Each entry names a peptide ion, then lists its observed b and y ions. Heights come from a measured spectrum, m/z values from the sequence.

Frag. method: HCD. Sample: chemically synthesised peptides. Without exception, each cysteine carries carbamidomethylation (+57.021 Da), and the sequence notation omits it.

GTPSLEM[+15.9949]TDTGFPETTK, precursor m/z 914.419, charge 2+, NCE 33
147.113 : 41.6 y1
159.076 : 5.9 b2
248.160 : 100.0 y2
256.129 : 4.0 b3
343.161 : 3.9 b4
456.245 : 30.3 b5

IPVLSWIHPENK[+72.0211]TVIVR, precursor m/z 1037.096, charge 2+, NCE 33
175.119 : 19.4 y1
211.144 : 26.4 b2
310.213 : 41.9 b3
387.271 : 3.9 y3
423.297 : 11.8 b4
486.340 : 3.5 y4
510.329 : 7.3 b5
696.408 : 13.3 b6
809.492 : 7.4 b7
901.547 : 10.6 y7
946.551 : 5.0 b8
1030.589 : 9.1 y8
1127.642 : 100.0 y9
1264.701 : 44.6 y10
1377.785 : 9.3 y11
1563.864 : 5.1 y12
1650.896 : 8.1 y13

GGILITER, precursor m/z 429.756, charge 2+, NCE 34
115.050 : 1.9 b2
175.119 : 34.5 y1
228.134 : 41.3 b3
259.650 : 0.4 y4 2+
304.162 : 6.7 y2
341.218 : 6.4 b4
405.209 : 54.0 y3
518.293 : 100.0 y4
631.377 : 94.6 y5
744.461 : 2.3 y6

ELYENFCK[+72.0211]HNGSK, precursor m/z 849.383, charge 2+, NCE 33
147.113 : 34.2 y1
234.145 : 23.1 y2
243.134 : 100.0 b2
291.166 : 38.8 y3
405.209 : 55.3 y4
406.197 : 8.9 b3
535.240 : 8.1 b4
542.268 : 78.7 y5
742.384 : 47.7 y6

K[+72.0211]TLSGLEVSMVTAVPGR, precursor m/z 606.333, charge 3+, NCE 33
175.119 : 81.1 y1
302.171 : 52.7 b2
329.193 : 33.5 y3
428.262 : 36.4 y4
499.299 : 37.9 y5
559.309 : 10.1 b5
600.346 : 100.0 y6
609.326 : 8.4 b11 2+
658.356 : 4.7 y13 2+
672.393 : 10.8 b6
699.415 : 39.3 y7
758.414 : 10.7 y15 2+
793.429 : 5.4 b15 2+
801.435 : 24.4 b7
830.455 : 11.2 y8
917.487 : 20.2 y9
987.536 : 9.7 b9

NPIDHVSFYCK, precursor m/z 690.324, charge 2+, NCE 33
147.113 : 39.2 y1
212.103 : 21.1 b2
307.143 : 100.0 y2
325.187 : 34.4 b3
440.214 : 17.0 b4
455.725 : 2.7 b8 2+
470.207 : 36.1 y3
470.721 : 14.3 y7 2+
528.234 : 11.8 y8 2+
577.273 : 22.9 b5
584.776 : 6.0 y9 2+
617.271 : 21.3 b10 2+
617.275 : 21.3 y4
633.303 : 48.4 y10 2+
676.341 : 25.8 b6
704.307 : 81.8 y5
763.373 : 12.4 b7
803.376 : 47.5 y6
910.442 : 15.4 b8
940.435 : 50.2 y7
1055.462 : 94.6 y8
1073.505 : 22.2 b9
1168.546 : 27.0 y9
1233.536 : 4.6 b10

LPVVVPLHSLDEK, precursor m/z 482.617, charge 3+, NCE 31
147.113 : 73.4 y1
211.144 : 49.9 b2
276.155 : 88.5 y2
310.213 : 23.4 b3
364.682 : 17.8 y6 2+
409.281 : 3.3 b4
469.751 : 100.0 y8 2+
471.792 : 7.9 b9 2+
504.266 : 4.3 y4
508.349 : 12.2 b5
519.285 : 38.5 y9 2+
568.819 : 8.8 y10 2+
591.298 : 50.7 y5
605.402 : 13.5 b6
618.353 : 21.3 y11 2+
650.369 : 1.0 b12 2+
666.880 : 2.4 y12 2+
718.486 : 5.3 b7
728.357 : 29.4 y6
841.441 : 3.0 y7
938.494 : 98.0 y8
1037.563 : 18.2 y9
1136.631 : 17.4 y10
1235.699 : 0.9 y11

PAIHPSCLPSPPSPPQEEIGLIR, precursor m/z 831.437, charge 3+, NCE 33
169.097 : 5.0 b2
175.119 : 12.7 y1
282.181 : 3.0 b3
288.203 : 3.1 y2
382.181 : 5.9 b7 2+
419.240 : 16.2 b4
438.723 : 1.8 b8 2+
458.309 : 4.5 y4
479.272 : 2.3 y8 2+
487.250 : 3.4 b9 2+
516.293 : 2.3 b5
527.798 : 13.2 y9 2+
571.393 : 4.5 y5
576.325 : 100.0 y10 2+
603.325 : 8.1 b6
619.841 : 2.1 y11 2+
668.367 : 6.6 y12 2+
700.435 : 4.7 y6
716.893 : 80.2 y13 2+
760.409 : 3.8 y14 2+
763.356 : 8.6 b7
768.387 : 1.9 b15 2+
829.478 : 7.0 y7
832.417 : 2.5 b16 2+
876.440 : 25.1 b8
957.536 : 6.5 y8
973.492 : 2.1 b9
1054.589 : 28.7 y9
1060.524 : 33.3 b10
1151.642 : 32.4 y10
1238.674 : 15.5 y11
1335.727 : 33.7 y12
1341.662 : 8.5 b13
1432.779 : 7.0 y13
1519.812 : 2.9 y14
1616.864 : 2.8 y15